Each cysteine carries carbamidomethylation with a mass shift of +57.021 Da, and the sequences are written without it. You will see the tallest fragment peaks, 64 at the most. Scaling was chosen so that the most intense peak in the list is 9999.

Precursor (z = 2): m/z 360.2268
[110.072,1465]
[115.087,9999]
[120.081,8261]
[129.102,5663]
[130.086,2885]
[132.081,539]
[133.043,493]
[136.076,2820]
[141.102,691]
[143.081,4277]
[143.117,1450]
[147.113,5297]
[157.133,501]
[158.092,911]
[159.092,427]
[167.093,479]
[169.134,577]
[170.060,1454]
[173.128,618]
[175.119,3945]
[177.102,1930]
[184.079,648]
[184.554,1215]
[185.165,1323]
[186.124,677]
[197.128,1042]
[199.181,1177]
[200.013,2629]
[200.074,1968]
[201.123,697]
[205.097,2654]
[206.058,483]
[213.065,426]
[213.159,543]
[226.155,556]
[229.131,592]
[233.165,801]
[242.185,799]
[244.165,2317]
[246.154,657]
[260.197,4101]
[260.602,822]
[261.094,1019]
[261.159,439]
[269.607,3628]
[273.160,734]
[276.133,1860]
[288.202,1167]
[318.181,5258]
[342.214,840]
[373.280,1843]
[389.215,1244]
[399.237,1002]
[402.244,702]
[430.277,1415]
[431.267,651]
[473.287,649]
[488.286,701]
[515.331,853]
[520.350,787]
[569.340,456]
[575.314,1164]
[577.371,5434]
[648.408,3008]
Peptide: AAGFLLK, almost certain, 99%
PTMs: none; Molecular formula: C35H58N8O8; Intensity explained: 53%; Backbone bonds with an ion: 6 of 6; Protein match: Phosphoglycerate kinase (GEV33_006554, A0A8J6HLK6); Order not fixed by the main ion series: none
Annotation: 115.087: a2; 120.081: F immonium; 129.102: y1-H2O; 577.371: y5; 147.113: y1; 318.181: int. GFL; 143.081: b2; 260.197: y2; 648.408: y6; 130.086: y1-NH3; 276.133: int. AGF; 373.280: y3; 389.215: int. AGFL; 242.185: y2-H2O; 520.350: y4; 431.267: int. GFLL

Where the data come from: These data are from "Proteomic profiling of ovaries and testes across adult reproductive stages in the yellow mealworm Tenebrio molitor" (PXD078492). In terms of species, the sample is from Tenebrio molitor. The sample: material: ovary; time: 1 days post-eclosion. Proteins were digested with trypsin. Acquired on Q Exactive HF with HCD.